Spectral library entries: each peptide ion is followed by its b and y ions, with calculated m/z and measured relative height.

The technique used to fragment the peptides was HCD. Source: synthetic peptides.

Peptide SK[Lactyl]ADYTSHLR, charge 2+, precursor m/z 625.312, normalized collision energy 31
175.1190,210 = y1
288.1554,663 = b2
288.2030,77 = y2
307.1745,1 = y5²⁺
359.1925,262 = b3
388.7061,10 = y6²⁺
425.2619,104 = y3
446.2196,1 = y7²⁺
474.2195,83 = b4
481.7382,33 = y8²⁺
512.2939,162 = y4
538.2563,3 = b9²⁺
581.7962,89 = y9²⁺
613.3416,215 = y5
637.2828,4 = b5
738.3304,16 = b6
776.4050,311 = y6
891.4319,400 = y7
962.4214,5 = b8
962.4690,999 = y8
1075.5055,5 = b9
1162.5851,3 = y9

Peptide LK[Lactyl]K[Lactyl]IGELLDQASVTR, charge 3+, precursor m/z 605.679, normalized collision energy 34
175.1190,335 = y1
276.1666,127 = y2
314.2074,235 = b2
342.7182,49 = b5²⁺
375.2350,101 = y3
407.2395,63 = b6²⁺
445.2405,42 = y8²⁺
462.2671,524 = y4
463.7815,28 = b7²⁺
514.3235,454 = b3
533.3042,599 = y5
627.4076,193 = b4
661.3628,572 = y6
684.4291,66 = b5
776.3897,999 = y7
813.4716,460 = b6
889.4738,340 = y8
926.5557,287 = b7
1002.5579,37 = y9
1039.6398,67 = b8

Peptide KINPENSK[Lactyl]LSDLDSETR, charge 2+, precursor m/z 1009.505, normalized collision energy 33
175.1190,913 = y1
276.1666,311 = y2
492.2412,472 = y4
783.3995,867 = b7
831.8945,321 = y14²⁺
922.4113,563 = y8
1035.4952,999 = y9
1322.6434,323 = y11
1436.6864,315 = y12

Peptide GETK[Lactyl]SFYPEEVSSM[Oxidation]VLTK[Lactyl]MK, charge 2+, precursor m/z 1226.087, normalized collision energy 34
147.1128,387 = y1
187.0713,458 = b2
278.1533,297 = y2
288.1190,333 = b3
478.2694,518 = y3
579.3171,999 = y4
692.4011,720 = y5
722.3356,454 = b6
1112.5690,433 = y9
1566.7754,805 = y13

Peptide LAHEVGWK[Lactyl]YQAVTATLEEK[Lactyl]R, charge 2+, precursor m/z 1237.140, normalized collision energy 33
175.1190,999 = y1
322.1874,488 = b3
375.2350,234 = y2
451.2299,666 = b4
550.2984,370 = b5
607.3198,211 = b6
746.4043,87 = y5
793.3992,143 = b7
847.4520,148 = y6
993.5153,202 = b8
1019.5367,320 = y8
1076.5497,150 = y17²⁺
1118.6052,157 = y9
1145.0791,223 = y18²⁺
1156.5786,143 = b9
1189.6423,131 = y10
1317.7009,265 = y11
1355.6743,125 = b11
1480.7642,458 = y12
1680.8802,200 = y13
1866.9596,106 = y14
1923.9811,371 = y15

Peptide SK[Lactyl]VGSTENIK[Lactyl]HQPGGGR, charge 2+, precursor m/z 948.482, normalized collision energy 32
175.1190,60 = y1
232.1404,28 = y2
288.1554,298 = b2
289.1619,195 = y3
346.1833,32 = y4
387.2238,88 = b3
443.2361,999 = y5
444.2453,457 = b4
571.2947,173 = y6
683.3471,39 = y12²⁺
708.3536,392 = y7
755.3738,104 = y14²⁺
804.9081,47 = y15²⁺
875.4105,27 = b8
904.9661,50 = y16²⁺
908.4697,122 = y8
988.4946,32 = b9
1021.5538,29 = y9
1135.5967,46 = y10
1264.6393,16 = y11
1365.6870,48 = y12
1452.7190,20 = y13
1453.7281,37 = b12
1509.7405,39 = y14
1608.8088,25 = y15

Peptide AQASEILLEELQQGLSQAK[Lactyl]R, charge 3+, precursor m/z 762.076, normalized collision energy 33
175.1190,265 = y1
200.1030,356 = b2
271.1401,118 = b3
331.1850,23 = y5²⁺
358.1721,31 = b4
375.2350,149 = y2
446.2722,243 = y3
480.2671,14 = y8²⁺
487.2147,80 = b5
544.2964,15 = y9²⁺
574.3307,231 = y4
600.2988,162 = b6
600.8384,11 = y10²⁺
661.3628,754 = y5
713.3828,192 = b7
774.4468,204 = y6
826.4669,106 = b8
831.4683,999 = y7
955.5095,91 = b9
959.5269,601 = y8
1084.5521,92 = b10
1087.5854,369 = y9
1197.6361,20 = b11
1200.6696,115 = y10
1329.7122,88 = y11
1458.7546,71 = y12
1571.8387,37 = y13
1684.9229,15 = y14